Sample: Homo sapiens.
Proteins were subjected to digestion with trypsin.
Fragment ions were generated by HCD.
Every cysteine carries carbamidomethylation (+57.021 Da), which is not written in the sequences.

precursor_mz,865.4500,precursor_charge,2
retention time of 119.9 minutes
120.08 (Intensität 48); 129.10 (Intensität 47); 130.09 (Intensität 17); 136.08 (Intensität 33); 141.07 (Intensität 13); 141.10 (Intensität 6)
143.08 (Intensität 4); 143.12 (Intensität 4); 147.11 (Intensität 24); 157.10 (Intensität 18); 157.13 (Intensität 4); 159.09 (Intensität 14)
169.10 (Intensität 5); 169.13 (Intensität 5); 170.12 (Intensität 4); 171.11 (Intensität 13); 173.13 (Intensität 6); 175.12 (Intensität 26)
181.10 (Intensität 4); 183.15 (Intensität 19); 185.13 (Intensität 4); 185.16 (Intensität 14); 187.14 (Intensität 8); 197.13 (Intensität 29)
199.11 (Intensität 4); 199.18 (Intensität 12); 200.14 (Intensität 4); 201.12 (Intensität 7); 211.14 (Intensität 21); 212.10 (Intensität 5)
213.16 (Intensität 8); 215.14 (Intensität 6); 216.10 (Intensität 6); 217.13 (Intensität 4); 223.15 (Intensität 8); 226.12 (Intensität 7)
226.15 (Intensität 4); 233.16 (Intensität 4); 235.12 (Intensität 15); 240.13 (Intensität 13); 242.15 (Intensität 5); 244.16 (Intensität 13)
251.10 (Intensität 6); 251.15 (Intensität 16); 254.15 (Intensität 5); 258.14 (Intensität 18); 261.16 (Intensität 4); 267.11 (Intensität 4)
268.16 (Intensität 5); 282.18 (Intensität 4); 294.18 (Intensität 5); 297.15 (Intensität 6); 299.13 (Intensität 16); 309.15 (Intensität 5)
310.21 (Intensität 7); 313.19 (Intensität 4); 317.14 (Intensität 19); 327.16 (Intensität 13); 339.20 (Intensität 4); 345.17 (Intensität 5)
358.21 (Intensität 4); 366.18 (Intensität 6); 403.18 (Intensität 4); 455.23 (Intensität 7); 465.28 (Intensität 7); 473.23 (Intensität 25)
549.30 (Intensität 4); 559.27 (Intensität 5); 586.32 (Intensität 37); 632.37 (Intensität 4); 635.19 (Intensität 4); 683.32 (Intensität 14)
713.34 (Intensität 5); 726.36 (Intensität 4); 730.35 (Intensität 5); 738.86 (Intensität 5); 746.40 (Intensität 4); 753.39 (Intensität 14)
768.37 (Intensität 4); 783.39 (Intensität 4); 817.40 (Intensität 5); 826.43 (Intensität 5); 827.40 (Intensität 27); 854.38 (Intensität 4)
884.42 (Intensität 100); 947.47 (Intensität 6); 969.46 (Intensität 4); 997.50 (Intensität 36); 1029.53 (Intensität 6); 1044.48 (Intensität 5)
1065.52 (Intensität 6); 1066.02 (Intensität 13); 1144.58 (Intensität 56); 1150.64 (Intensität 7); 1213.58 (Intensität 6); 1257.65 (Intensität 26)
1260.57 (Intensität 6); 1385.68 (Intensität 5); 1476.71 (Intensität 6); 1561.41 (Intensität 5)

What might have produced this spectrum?
* [Carbamyl]-ITSQIFIGPTYYQR: almost certain

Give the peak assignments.
y1 at 175.12 | y5 at 730.35 | y6 at 827.40 | y7 at 884.42 | y8 at 997.50 | y9 at 1144.58 | y10 at 1257.65 | b1 at 157.10 | b2 at 258.14 | b3 at 345.17 | b4 at 473.23 | b5 at 586.32 | b2-H2O at 240.13 | b3-H2O at 327.16 | b4-H2O at 455.23 | a1 at 129.10 | IG-CO internal at 143.12 | IG internal at 171.11 | PT-H2O internal at 181.10 | PT internal at 199.11 | SQ internal at 216.10 | QI internal at 242.15 | IGP internal at 268.16 | TSQ-H2O internal at 299.13 | TSQ internal at 317.14 | imm(F) at 120.08 | imm(Y) at 136.08